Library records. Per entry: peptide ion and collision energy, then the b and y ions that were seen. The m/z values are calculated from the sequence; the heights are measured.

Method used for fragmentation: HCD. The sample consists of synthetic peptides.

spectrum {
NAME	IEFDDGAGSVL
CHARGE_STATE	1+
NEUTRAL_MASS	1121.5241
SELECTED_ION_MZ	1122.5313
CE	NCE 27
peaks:
(231.170 7) "y2"
(243.134 62) "b2"
(318.202 3) "y3"
(375.224 7) "y4"
(390.202 21) "b3"
(446.261 9) "y5"
(503.282 33) "y6"
(505.229 38) "b4"
(618.309 19) "y7"
(620.256 59) "b5"
(677.278 36) "b6"
(733.336 10) "y8"
(748.315 100) "b7"
(805.336 67) "b8"
(880.405 33) "y9"
(892.368 81) "b9"
(991.437 53) "b10"
(1009.447 3) "y10"
}

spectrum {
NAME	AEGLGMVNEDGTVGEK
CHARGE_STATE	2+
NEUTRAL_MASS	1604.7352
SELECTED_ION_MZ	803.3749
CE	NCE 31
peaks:
(147.113 8) "y1"
(201.087 36) "b2"
(258.108 94) "b3"
(276.155 1) "y2"
(333.177 31) "y3"
(371.193 6) "b4"
(428.214 7) "b5"
(432.245 17) "y4"
(533.293 7) "y5"
(559.254 9) "b6"
(589.772 1) "y11²⁺"
(590.314 37) "y6"
(658.323 5) "b7"
(674.824 1) "y13²⁺"
(703.335 2) "y14²⁺"
(705.341 30) "y7"
(772.366 2) "b8"
(834.384 24) "y8"
(901.408 1) "b9"
(948.427 100) "y9"
(1047.495 82) "y10"
(1178.536 28) "y11"
(1235.557 91) "y12"
(1348.641 3) "y13"
(1405.663 7) "y14"
}

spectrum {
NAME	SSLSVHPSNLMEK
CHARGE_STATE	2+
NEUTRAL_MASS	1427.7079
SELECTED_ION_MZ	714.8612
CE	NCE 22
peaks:
(147.113 11) "y1"
(478.237 11) "y8²⁺"
(571.287 22) "y10²⁺"
(611.315 67) "b6"
(627.829 22) "y11²⁺"
(818.408 100) "y7"
(955.467 67) "y8"
(1282.610 11) "b12"
}

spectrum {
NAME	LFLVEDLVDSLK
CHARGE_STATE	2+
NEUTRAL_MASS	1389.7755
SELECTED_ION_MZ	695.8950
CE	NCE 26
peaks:
(147.113 9) "y1"
(260.197 2) "y2"
(261.160 100) "b2"
(347.229 12) "y3"
(374.244 54) "b3"
(462.256 9) "y4"
(473.312 10) "b4"
(561.324 8) "y5"
(565.819 12) "y10²⁺"
(602.355 4) "b5"
(639.353 8) "y11²⁺"
(674.408 8) "y6"
(717.382 3) "b6"
(789.435 25) "y7"
(830.466 3) "b7"
(918.478 80) "y8"
(929.534 2) "b8"
(1017.546 72) "y9"
(1044.561 2) "b9"
(1130.630 86) "y10"
(1244.677 1) "b11"
(1277.699 7) "y11"
}

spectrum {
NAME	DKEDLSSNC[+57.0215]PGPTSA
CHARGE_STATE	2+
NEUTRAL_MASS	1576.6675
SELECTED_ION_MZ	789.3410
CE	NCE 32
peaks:
(177.087 18) "y2"
(244.129 9) "b2"
(278.135 3) "y3"
(373.172 11) "b3"
(375.187 35) "y4"
(432.209 12) "y5"
(445.199 3) "b8²⁺"
(488.199 15) "b4"
(525.214 6) "b9²⁺"
(529.262 100) "y6"
(601.283 22) "b5"
(688.315 10) "b6"
(689.292 16) "y7"
(775.347 3) "b7"
(803.335 2) "y8"
(889.390 8) "b8"
(977.399 2) "y10"
(1049.420 16) "b9"
(1203.495 12) "b11"
}

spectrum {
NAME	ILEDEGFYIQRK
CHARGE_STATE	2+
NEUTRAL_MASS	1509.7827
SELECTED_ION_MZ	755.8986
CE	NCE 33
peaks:
(147.113 5) "y1"
(227.175 98) "b2"
(303.214 20) "y2"
(356.218 11) "b3"
(427.748 2) "y6²⁺"
(431.272 39) "y3"
(456.259 8) "y7²⁺"
(471.245 14) "b4"
(520.780 19) "y8²⁺"
(544.357 42) "y4"
(578.293 23) "y9²⁺"
(600.288 2) "b5"
(642.815 42) "y10²⁺"
(657.309 2) "b6"
(699.357 48) "y11²⁺"
(707.420 67) "y5"
(804.377 2) "b7"
(854.488 24) "y6"
(911.510 98) "y7"
(967.441 2) "b8"
(1040.552 55) "y8"
(1155.579 67) "y9"
(1284.622 100) "y10"
(1364.684 1) "b11"
(1397.706 17) "y11"
}

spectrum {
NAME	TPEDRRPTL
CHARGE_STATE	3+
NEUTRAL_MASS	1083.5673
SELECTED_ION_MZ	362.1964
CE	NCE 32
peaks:
(132.102 4) "y1"
(199.108 9) "b2"
(233.150 2) "y2"
(321.706 29) "y5²⁺"
(330.202 4) "y3"
(378.193 4) "b6²⁺"
(379.219 25) "y6²⁺"
(426.720 4) "b7²⁺"
(443.741 43) "y7²⁺"
(486.303 2) "y4"
(492.267 100) "y8²⁺"
}